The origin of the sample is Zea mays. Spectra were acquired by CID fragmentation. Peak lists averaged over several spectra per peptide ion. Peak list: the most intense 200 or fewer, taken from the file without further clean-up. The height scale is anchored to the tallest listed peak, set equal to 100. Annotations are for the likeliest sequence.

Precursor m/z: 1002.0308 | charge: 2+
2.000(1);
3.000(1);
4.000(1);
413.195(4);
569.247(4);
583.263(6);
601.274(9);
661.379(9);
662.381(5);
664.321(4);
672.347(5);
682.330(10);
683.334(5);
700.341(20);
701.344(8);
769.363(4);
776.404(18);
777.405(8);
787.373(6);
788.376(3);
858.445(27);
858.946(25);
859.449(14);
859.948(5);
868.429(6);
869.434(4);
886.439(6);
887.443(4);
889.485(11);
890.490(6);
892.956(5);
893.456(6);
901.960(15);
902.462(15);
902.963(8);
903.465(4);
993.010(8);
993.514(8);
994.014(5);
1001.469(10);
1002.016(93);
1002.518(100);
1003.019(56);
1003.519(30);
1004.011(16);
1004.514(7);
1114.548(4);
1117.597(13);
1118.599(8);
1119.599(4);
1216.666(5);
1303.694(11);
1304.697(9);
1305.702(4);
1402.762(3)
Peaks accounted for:
PSEV internal	413.195
b6-18	583.263
b6	601.274
y7	661.379
y7 iso1	662.381
a7	672.347
b7-18	682.330
b7-18 iso1	683.334
b7	700.341
b7 iso1	701.344
b8-18	769.363
y8	776.404
y8 iso1	777.405
b8	787.373
b8 iso1	788.376
y17^2+	858.445
y17^2+ iso1	858.946
y17^2+ iso2	859.449
y17^2+ iso3	859.948
b9-18	868.429
b9-18 iso1	869.434
b9	886.439
b9 iso1	887.443
y9	889.485
y9 iso1	890.490
y18-18^2+	892.956
y18-18^2+ iso1	893.456
y18^2+	901.960
y18^2+ iso1	902.462
y18^2+ iso2	902.963
y18^2+ iso3	903.465
precursor-18^2+	993.010
precursor-18^2+ iso1	993.514
precursor-18^2+ iso2	994.014
precursor^2+	1002.016
precursor^2+ iso1	1002.518
precursor^2+ iso2	1003.019
precursor^2+ iso3	1003.519
b11	1114.548
y11	1117.597
y11 iso1	1118.599
y11 iso2	1119.599
y12	1216.666
y13	1303.694
y13 iso1	1304.697
y13 iso2	1305.702
y14	1402.762
Proposed peptide: LSSPSEVSVDLIDGGSTIVK (90%)
Modifications: none | Calculated monoisotopic mass: 2002.0470 Da | Matched intensity: 94% | Order taken from the database: L1-S2, P4-E6, D10-L11, G14-K20